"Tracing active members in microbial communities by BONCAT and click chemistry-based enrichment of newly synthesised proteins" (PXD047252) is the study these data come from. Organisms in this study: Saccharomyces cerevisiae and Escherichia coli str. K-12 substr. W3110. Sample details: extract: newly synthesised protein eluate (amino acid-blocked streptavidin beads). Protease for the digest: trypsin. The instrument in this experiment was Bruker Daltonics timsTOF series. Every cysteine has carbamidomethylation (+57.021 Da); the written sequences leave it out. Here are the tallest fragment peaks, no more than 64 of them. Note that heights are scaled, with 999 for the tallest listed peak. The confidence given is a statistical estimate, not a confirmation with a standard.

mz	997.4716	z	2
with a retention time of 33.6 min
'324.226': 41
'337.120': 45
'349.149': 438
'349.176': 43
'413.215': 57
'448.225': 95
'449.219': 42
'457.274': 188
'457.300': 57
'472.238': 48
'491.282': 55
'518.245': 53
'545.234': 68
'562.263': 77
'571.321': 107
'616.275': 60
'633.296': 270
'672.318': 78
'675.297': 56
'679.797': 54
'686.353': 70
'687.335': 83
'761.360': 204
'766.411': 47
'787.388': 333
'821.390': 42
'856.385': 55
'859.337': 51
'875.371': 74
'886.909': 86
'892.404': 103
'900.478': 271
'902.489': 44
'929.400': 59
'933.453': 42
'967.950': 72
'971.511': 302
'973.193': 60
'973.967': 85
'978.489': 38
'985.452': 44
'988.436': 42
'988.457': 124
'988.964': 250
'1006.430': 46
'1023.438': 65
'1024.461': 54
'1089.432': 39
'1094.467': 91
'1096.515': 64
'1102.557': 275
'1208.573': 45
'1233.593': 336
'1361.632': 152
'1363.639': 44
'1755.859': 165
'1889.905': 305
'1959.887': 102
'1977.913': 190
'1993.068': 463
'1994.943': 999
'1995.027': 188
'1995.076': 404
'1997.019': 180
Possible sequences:
* GYQVNAQMMALTDNPNVK - 99%
Modifications: none; Calculated mass: 1992.9397 Da; Mass error: -5.6 ppm; Backbone bonds with an ion: 12 of 17; Organism: Escherichia coli; Observed mass: 1992.929 Da; Residues whose order the peaks leave open: G1-Q3, P15-K18
Peak annotations: 457.274 [y4], 571.321 [y5], 686.353 [y6], 787.388 [y7], 900.478 [y8], 971.511 [y9], 1102.557 [y10], 1233.593 [y11], 1361.632 [y12], 349.149 [b3], 448.225 [b4], 562.263 [b5], 633.296 [b6], 761.360 [b7], 892.404 [b8], 1023.438 [b9], 1094.467 [b10], 672.318 [y12-H2O²⁺], 1755.859 [y16-H2O], 545.234 [b5-NH3], 616.275 [b6-NH3], 875.371 [b8-NH3], 1006.430 [b9-NH3], 988.457 [prec-H2O²⁺], 988.964 [prec-NH3²⁺], 413.215 [internal QVNA]